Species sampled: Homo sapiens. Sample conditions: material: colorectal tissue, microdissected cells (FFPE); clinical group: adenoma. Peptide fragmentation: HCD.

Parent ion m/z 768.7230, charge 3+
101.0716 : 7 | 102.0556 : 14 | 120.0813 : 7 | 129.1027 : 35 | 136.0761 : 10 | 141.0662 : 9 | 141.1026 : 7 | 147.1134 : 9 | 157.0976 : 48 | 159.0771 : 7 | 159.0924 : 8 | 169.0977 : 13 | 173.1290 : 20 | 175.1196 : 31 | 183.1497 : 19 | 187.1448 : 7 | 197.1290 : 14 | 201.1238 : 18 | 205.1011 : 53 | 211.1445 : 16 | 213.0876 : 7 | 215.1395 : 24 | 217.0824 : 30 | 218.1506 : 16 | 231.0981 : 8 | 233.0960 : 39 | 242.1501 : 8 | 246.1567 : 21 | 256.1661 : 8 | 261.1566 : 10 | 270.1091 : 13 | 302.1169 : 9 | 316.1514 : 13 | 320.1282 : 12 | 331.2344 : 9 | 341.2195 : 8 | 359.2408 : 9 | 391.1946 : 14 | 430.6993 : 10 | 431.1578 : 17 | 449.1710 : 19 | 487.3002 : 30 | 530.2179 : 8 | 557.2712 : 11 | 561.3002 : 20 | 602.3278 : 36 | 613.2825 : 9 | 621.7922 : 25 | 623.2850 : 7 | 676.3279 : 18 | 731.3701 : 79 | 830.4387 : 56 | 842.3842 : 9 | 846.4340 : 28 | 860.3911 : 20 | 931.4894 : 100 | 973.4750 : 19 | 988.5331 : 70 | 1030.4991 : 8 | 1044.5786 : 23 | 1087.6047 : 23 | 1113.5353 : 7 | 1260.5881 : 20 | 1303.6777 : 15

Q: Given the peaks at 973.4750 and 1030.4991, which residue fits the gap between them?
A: That is a gap of 57.0241, so it matches glycine (G) (residue mass 57.0215).

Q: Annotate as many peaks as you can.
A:
* 175.1196 = y1
* 246.1567 = y2
* 359.2408 = y3
* 487.3002 = y4
* 602.3278 = y5
* 731.3701 = y6
* 830.4387 = y7
* 931.4894 = y8
* 1044.5786 = y9
* 860.3911 = b7
* 430.6993 = b7^2
* 973.4750 = b8
* 1030.4991 = b9
* 1260.5881 = b11
* 842.3842 = b7-H2O
* 1113.5353 = b10-H2O
* 557.2712 = b10-H2O^2
* 621.7922 = b11-H2O^2
* 141.0662 = int(GT-H2O)
* 159.0771 = int(GT)
* 173.1290 = int(TV-CO)
* 187.1448 = int(TL-CO)
* 197.1290 = int(TL-H2O)
* 201.1238 = int(TV)
* 213.0876 = int(TE-H2O)
* 215.1395 = int(TL)
* 217.0824 = int(TD)
* 231.0981 = int(TE)
* 242.1501 = int(QL)
* 101.0716 = immonium Q
* 102.0556 = immonium E
* 159.0924 = immonium W

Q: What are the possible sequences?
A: KWNTDNTLGTEITVEDQLAR
Certainty: 0.99

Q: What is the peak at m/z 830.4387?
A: Peak m/z 830.4387 -> y7: the last 7 residues (VEDQLAR), charge 1+.

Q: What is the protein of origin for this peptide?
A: Non-selective voltage-gated ion channel VDAC1 (VDAC1, P21796), residues 74 to 93.

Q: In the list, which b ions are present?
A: b7, b8, b9 and b11.